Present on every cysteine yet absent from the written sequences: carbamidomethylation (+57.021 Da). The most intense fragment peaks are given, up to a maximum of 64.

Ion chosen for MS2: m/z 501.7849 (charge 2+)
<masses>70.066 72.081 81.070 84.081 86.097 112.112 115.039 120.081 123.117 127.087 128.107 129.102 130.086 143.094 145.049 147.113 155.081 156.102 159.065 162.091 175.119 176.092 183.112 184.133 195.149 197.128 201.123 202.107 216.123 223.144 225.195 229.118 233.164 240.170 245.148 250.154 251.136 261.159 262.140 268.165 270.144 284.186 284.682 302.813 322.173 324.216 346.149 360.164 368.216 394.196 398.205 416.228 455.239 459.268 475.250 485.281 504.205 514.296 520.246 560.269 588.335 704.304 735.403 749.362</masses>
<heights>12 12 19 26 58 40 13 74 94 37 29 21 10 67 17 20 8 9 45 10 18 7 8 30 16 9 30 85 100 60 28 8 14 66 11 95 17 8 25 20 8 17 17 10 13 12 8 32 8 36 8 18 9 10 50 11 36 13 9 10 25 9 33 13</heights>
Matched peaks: 147.11: y1 +K; 262.14: y2 +D; 475.25: y5 +GGV; 588.34: y6 +L; 735.40: y7 +F; 155.08: b1 +[Delta:H(2)C(2)]-Q; 268.17: b2 +I; 129.10: y1-H2O; 130.09: y1-NH3; 250.15: b2-H2O; 251.14: b2-NH3; 398.21: b3-NH3; 127.09: a1; 240.17: a2; 72.08: V immonium; 84.08: K-NH3 immonium; 86.10: L/I immonium; 120.08: F immonium
Match: [Delta:H(2)C(2)]-QIFLGGVDK (tentative)

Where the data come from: Organism of origin: Mus musculus. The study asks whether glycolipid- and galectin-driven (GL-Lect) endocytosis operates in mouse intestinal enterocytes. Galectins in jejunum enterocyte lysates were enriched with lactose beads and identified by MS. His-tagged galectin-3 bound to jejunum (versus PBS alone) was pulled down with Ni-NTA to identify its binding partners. Recorded for this sample: strain: C57BL/6; material: jejunum enterocytes. The proteins had been digested by trypsin. Acquired with HCD fragmentation.